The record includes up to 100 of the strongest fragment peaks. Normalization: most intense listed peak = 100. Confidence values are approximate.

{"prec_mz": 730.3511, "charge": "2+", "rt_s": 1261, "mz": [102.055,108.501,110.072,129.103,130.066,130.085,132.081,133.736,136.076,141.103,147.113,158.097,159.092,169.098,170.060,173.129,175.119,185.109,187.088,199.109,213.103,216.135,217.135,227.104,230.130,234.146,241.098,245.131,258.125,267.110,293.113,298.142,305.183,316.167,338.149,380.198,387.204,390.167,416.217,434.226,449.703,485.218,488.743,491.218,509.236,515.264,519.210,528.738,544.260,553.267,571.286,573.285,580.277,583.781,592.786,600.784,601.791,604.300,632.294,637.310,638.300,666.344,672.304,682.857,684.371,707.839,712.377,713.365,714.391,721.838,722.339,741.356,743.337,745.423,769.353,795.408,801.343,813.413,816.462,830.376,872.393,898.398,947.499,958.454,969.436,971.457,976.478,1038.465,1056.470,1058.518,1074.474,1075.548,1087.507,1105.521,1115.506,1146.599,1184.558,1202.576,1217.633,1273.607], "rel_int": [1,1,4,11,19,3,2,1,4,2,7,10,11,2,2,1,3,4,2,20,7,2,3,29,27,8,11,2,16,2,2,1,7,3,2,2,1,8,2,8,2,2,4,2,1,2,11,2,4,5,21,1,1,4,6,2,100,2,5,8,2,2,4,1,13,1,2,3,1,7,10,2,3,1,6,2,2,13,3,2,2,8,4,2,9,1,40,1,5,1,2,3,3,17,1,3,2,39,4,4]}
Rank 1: WAPEYEIHEASK, high
Modifications: none; Formula: C67H94N16O21; Matched intensity: 74%; Cleavages seen: 11 of 11; Residues whose order the peaks leave open: none
Peak assignments: 102.055 -> immonium E | 110.072 -> immonium H | 129.103 -> y1-H2O | 130.085 -> y1-NH3 | 136.076 -> immonium Y | 141.103 -> internal AP-CO | 147.113 -> y1 | 159.092 -> immonium W | 169.098 -> internal AP | 199.109 -> internal PE-CO | 216.135 -> y2-H2O | 227.104 -> internal PE | 230.130 -> a2 | 234.146 -> y2 | 258.125 -> b2 | 267.110 -> internal HE | 293.113 -> internal EY | 298.142 -> internal APE | 305.183 -> y3 | 338.149 -> internal HEA | 390.167 -> internal PEY | 416.217 -> y4-H2O | 434.226 -> y4 | 488.743 -> y8++ | 509.236 -> internal EIHE | 519.210 -> internal PEYE | 544.260 -> y9-H2O++ | 553.267 -> y9++ | 571.286 -> y5 | 592.786 -> y10-H2O++ | 601.791 -> y10++ | 632.294 -> internal PEYEI | 637.310 -> y11++ | 684.371 -> y6 | 721.838 -> precursor-NH3++ | 722.339 -> precursor-NH3++ isotope | 769.353 -> internal PEYEIH | 795.408 -> y7-H2O | 813.413 -> y7 | 976.478 -> y8 | 1087.507 -> y9-H2O | 1105.521 -> y9 | 1184.558 -> y10-H2O | 1202.576 -> y10 | 1273.607 -> y11

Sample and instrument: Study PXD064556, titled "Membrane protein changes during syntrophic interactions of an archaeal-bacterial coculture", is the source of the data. The study's record names Nitratidesulfovibrio vulgaris str. Hildenborough and Methanococcus maripaludis S2. The proteins were cleaved with trypsin. Run on Orbitrap Exploris 480, fragmented with HCD.